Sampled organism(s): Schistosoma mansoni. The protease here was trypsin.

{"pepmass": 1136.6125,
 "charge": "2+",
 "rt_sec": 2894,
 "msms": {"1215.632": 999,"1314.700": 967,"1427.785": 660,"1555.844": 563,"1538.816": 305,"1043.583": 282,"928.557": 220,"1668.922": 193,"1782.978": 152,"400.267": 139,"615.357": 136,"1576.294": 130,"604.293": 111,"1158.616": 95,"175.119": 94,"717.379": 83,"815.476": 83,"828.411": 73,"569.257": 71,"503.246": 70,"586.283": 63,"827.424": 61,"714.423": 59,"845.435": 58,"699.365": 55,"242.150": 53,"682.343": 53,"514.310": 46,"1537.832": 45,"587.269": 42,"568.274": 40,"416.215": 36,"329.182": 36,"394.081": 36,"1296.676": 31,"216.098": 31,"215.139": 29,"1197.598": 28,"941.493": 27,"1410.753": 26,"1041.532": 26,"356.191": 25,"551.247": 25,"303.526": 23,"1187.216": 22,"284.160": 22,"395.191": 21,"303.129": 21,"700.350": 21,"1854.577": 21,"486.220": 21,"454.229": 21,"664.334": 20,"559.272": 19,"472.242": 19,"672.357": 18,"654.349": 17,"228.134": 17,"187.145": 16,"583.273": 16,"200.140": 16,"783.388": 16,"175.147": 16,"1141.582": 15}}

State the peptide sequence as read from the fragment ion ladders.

The neutral mass is 2271.210 Da for the 2+ precursor at m/z 1136.6125.

y ions read from the C-terminal end; the starting point is water plus a proton (19.018):
y1 175.119: +156.101 = R
y3 400.267: +225.148 = a gap (could be K + P, in either order)
y4 514.310: +114.043 = N
y5 615.357: +101.047 = T
y6 714.423: +99.066 = V
y7 815.476: +101.053 = T
y8 928.557: +113.081 = L/I
y9 1043.583: +115.026 = D
y10 1158.616: +115.033 = D
y11 1215.632: +57.016 = G
y12 1314.700: +99.068 = V
y13 1427.785: +113.085 = L/I
y14 1555.844: +128.059 = Q
y15 1668.922: +113.078 = L/I
y16 1782.978: +114.056 = N
Between the last y ion and the whole peptide (MH+): 489.24 = unidentified residues

Stepping through the b ions from the N-terminus, beginning from a proton (1.007):
b2 215.139: +214.132 = a gap (could be L/I + T, in either order)
b? 604.293: +389.154 = unidentified residues
b? 717.379: +113.086 = L/I
b? 845.435: +128.056 = Q

Given the precursor mass, the b ion at 215.139 and the y ion at 1782.978 break bonds that are 275.11 apart: a gap (could be F + Q, or M(+15.99) + Q, in either order)

These steps get as far as [214.132][275.11]NLQLVGDDLTVTN[225.148]R, leaving the gaps open. Mass does not tell L from I, so L stands for either.

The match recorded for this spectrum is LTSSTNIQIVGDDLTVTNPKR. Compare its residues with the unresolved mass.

- LT: calculated 214.132, observed 214.132
- SST: calculated 275.112, observed 275.11
- PK: calculated 225.148, observed 225.148
The whole peptide comes to 2271.207 Da, against 2271.210 measured.

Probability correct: 0.99
Fragment ions: y1 = 175.119 | a2 = 187.145 | internal NI-CO = 200.140 | b2 = 215.139 | internal TN = 216.098 | internal NI = 228.134 | internal IQ = 242.150 | b3-H2O = 284.160 | internal STN = 303.129 | internal TNI = 329.182 | internal NIQ = 356.191 | y3 = 400.267 | internal STNI = 416.215 | b5-H2O = 472.242 | y4 = 514.310 | b6-H2O = 586.283 | b6-NH3 = 587.269 | b6 = 604.293 | y5 = 615.357 | b7-H2O = 699.365 | b7-NH3 = 700.350 | y6 = 714.423 | b7 = 717.379 | y7 = 815.476 | b8-H2O = 827.424 | b8-NH3 = 828.411 | b8 = 845.435 | y8 = 928.557 | b9-NH3 = 941.493 | y9 = 1043.583 | y10-NH3 = 1141.582 | y10 = 1158.616 | y11 = 1215.632 | y12 = 1314.700 | y13-NH3 = 1410.753 | y13 = 1427.785 | y14-H2O = 1537.832 | y14-NH3 = 1538.816 | y14 = 1555.844 | y15 = 1668.922 | y16 = 1782.978